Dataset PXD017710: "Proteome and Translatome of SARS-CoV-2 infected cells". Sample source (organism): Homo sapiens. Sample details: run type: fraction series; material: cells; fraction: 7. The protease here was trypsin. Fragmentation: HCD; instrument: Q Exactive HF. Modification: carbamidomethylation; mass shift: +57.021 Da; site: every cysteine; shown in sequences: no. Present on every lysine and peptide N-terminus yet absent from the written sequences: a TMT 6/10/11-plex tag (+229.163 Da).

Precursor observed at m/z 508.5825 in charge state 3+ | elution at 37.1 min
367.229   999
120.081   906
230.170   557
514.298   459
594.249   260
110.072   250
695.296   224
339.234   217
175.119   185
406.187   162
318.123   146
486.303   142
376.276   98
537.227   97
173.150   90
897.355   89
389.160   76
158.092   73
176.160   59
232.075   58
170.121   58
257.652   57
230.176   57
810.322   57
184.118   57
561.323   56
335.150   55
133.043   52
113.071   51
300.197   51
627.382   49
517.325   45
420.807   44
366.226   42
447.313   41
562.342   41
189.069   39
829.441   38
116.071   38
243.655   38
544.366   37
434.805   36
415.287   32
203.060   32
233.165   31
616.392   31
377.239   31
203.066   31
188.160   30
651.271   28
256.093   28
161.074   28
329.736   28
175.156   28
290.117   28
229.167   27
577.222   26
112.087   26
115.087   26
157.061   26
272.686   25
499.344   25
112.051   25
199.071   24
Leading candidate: HFLSDTGMACR [99%]
PTMs: only the fixed ones
Molecular formula: C61[13C]4H103N18[15N]O19S2
Calculated mass: 1522.7224 Da
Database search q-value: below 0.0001
Source protein: 5'-nucleotidase domain-containing protein 1 (NT5DC1, Q5TFE4)
Position in protein: 110-120
Taxon: Homo sapiens
Observed mass: 1522.726 Da
Peak assignments: imm(H) (110.07); imm(R-NH3) (112.09); imm(F) (120.08); imm(C(cam)) (133.04); y_1-NH3+ (158.09); internal GM-CO (161.07); y_1+ (175.12); b_1++ (184.12); internal GM (189.07); internal SD (203.07); intact tag (230.17); internal AC (232.08); b_2++ (257.65); internal TGM (290.12); y_2-NH3+ (318.12); y_2+ (335.15); a_1+ (339.23); b_1+ (367.23); y_3-NH3+ (389.16); y_3+ (406.19); a_2+ (486.30); b_2+ (514.30); y_4+ (537.23); y_5-NH3+ (577.22); y_5+ (594.25); b_3+ (627.38); y_6+ (695.30); y_7+ (810.32); b_5+ (829.44); y_8+ (897.36)